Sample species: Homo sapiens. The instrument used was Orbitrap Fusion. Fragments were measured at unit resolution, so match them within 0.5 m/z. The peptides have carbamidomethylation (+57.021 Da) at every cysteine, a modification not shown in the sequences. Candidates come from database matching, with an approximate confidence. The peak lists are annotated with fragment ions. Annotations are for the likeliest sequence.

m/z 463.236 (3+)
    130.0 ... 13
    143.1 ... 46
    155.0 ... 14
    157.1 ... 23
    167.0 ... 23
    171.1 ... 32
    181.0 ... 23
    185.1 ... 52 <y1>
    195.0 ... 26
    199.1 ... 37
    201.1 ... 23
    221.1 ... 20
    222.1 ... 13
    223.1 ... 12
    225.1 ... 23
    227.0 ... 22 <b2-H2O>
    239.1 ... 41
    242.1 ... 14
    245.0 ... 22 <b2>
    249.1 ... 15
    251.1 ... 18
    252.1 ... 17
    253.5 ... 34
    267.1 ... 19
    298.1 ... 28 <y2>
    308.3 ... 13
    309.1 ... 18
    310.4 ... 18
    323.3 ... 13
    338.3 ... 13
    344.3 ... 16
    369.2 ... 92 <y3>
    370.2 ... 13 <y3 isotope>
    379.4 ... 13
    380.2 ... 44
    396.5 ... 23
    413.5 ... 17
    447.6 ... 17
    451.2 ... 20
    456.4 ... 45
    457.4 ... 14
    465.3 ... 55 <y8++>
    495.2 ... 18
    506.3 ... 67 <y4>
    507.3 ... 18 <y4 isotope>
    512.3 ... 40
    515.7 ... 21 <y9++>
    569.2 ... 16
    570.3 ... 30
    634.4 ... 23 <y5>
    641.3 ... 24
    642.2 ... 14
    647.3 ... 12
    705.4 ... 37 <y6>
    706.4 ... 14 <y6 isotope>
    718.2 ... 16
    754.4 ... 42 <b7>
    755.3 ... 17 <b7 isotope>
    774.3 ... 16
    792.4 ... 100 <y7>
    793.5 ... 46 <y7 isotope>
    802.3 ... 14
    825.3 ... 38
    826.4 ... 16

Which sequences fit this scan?
EDITHSAQHALR(+10.01)
Assignment confidence: 99%

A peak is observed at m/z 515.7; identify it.
Identity of m/z 515.7: y9++ - the last 9 residues (THSAQHALR), charge 2+.

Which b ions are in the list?
b2 and b7.